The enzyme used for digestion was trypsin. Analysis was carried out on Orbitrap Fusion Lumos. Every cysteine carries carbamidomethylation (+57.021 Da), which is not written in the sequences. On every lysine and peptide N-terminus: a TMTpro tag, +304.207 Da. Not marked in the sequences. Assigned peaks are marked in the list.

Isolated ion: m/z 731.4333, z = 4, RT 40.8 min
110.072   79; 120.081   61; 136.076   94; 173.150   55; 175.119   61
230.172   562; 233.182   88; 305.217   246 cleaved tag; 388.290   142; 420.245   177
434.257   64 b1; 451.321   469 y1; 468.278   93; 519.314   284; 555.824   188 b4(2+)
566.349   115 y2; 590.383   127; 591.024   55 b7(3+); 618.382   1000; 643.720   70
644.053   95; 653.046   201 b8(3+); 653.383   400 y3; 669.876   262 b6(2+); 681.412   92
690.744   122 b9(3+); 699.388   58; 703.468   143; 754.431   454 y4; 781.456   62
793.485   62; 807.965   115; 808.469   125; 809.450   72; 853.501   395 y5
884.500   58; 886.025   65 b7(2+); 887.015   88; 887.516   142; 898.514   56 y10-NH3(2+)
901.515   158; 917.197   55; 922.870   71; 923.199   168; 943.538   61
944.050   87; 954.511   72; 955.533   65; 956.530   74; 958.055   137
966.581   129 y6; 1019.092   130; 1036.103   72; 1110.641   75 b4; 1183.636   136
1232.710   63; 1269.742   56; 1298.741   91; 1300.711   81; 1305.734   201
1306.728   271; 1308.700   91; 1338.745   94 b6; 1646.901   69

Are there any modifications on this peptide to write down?
No, none.

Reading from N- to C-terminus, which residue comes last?
Residue: lysine (K).

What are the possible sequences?
EKEDLDKWIVTSDK [confident, 99%]

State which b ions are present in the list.
b1, b4, b6, b7, b8 and b9.

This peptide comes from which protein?
Complex I intermediate-associated protein 30, mitochondrial (Ndufaf1, Q9CWX2), residues 130 to 143.

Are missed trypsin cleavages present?
Count: 2. Location: after K2 and K7.